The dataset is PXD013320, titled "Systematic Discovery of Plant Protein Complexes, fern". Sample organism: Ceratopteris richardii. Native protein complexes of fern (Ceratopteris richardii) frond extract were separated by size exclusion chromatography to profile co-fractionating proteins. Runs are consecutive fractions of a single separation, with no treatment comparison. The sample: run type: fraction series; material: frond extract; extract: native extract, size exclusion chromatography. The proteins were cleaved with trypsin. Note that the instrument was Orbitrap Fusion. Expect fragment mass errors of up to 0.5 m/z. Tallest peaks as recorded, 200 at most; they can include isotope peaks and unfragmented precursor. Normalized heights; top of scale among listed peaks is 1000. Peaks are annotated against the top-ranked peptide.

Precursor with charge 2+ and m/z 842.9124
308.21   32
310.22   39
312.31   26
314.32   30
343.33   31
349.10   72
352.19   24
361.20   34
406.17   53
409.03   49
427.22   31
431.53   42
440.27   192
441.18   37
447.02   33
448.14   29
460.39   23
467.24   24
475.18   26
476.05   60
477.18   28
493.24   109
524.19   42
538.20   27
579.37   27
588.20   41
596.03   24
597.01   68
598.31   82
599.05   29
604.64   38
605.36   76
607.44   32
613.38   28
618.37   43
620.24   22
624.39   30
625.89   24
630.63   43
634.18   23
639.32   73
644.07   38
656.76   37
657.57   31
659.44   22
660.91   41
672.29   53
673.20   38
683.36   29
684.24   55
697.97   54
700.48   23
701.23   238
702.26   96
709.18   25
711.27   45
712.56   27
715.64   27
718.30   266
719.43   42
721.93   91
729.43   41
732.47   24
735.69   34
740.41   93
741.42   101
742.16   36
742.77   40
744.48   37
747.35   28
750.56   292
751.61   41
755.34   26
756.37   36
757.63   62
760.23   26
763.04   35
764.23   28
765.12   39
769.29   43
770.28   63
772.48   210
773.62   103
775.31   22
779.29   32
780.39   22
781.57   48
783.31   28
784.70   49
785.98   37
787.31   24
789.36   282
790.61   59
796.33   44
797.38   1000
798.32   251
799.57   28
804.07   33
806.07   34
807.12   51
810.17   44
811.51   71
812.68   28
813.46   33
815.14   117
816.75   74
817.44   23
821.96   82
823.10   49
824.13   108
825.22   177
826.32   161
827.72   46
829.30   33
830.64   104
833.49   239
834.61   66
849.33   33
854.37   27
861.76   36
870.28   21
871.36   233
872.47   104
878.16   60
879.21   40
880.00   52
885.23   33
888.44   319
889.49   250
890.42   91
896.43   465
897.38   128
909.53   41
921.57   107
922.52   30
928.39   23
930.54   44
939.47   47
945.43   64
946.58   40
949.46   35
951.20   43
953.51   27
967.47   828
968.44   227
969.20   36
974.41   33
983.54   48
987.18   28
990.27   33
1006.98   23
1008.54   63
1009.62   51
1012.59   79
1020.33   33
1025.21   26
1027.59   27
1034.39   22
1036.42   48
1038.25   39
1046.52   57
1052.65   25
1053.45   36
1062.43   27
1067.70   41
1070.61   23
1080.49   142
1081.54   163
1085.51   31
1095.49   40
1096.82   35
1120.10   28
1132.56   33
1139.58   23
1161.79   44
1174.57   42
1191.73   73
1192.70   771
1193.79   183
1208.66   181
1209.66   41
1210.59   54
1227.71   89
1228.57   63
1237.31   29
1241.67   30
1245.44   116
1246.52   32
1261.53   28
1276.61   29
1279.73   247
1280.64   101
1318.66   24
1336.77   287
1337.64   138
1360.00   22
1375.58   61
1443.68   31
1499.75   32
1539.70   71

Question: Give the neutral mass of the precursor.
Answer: 1683.810 Da. Working: subtract the proton mass 1.00728 from the m/z, then multiply by 2.

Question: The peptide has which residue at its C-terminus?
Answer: Lysine [K].

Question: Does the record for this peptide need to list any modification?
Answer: No, none to report.

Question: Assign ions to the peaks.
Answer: y2 = 310.22, b4 = 406.17, y4 = 524.19, b6-17 = 588.20, b6 = 605.36, y5 = 639.32, b7-17 = 701.23, b7-17 M+1 = 702.26, b7 = 718.30, b7 M+1 = 719.43, y13^2 = 721.93, y6 = 740.41, b8 = 789.36, y7 = 797.38, y7 M+1 = 798.32, b9-17 = 871.36, b9-17 M+1 = 872.47, b9 = 888.44, y8 = 896.43, y8 M+1 = 897.38, b10 = 945.43, b10 M+1 = 946.58, y9-18 = 949.46, y9 = 967.47, y9 M+1 = 968.44, b11 = 1046.52, y10 = 1080.49, y11 = 1208.66, y11 M+1 = 1209.66, b13 = 1276.61, y12 = 1279.73, y12 M+1 = 1280.64, b14 = 1375.58

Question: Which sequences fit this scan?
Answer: GNAYAQIAVGTDDVYK (0.99)

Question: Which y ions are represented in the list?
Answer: y2, y4, y5, y6, y7, y8, y9, y10, y11, y12 and y13.

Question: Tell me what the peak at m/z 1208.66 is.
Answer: mz=1208.66; ion=y11; description=the last 11 residues (QIAVGTDDVYK), charge 1+